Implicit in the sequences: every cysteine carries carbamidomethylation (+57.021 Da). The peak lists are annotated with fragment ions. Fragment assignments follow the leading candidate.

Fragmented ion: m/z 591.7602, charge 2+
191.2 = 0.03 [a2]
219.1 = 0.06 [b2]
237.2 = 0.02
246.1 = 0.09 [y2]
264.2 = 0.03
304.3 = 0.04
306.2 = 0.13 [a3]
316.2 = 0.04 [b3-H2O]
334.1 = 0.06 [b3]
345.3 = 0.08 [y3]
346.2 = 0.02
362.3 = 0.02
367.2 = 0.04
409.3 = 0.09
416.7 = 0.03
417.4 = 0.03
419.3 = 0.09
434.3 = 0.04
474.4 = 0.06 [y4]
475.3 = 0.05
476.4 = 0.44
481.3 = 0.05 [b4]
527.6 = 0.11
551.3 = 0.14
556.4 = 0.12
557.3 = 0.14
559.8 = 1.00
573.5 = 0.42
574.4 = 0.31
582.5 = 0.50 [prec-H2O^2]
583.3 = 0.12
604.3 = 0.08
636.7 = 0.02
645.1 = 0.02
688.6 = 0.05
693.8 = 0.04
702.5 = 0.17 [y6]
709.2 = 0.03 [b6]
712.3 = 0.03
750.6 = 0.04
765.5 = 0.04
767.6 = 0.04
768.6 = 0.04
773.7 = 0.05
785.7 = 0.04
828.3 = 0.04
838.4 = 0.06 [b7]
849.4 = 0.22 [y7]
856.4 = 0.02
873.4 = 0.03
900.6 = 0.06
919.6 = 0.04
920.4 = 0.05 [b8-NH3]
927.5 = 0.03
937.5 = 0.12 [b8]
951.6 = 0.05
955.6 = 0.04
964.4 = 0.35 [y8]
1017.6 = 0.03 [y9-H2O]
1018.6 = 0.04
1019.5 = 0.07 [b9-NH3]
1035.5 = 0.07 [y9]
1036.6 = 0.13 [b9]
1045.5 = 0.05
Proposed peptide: M[+15.9949]ADM[+15.9949]NNEVVK
Estimated confidence: secure, 99%
Modified residues: oxidation on M1 and oxidation on M4
Formula: C46H79N13O19S2
Theoretical neutral mass: 1181.5057 Da
Mass error: +0.2 ppm
Intensity explained: 36%
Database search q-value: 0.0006
Source protein: Cell cycle protein GpsB (gpsB, A6QGZ6)
Protein positions: 45-54
Order taken from the database: none

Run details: Organism: Staphylococcus aureus subsp. aureus str. Newman. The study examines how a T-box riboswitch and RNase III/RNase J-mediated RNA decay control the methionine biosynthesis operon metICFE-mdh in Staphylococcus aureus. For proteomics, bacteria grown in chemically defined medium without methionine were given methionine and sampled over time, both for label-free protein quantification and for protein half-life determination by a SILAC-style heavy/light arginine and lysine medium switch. Enzyme used for proteolysis: trypsin. Expect fragment mass errors of up to 0.5 m/z.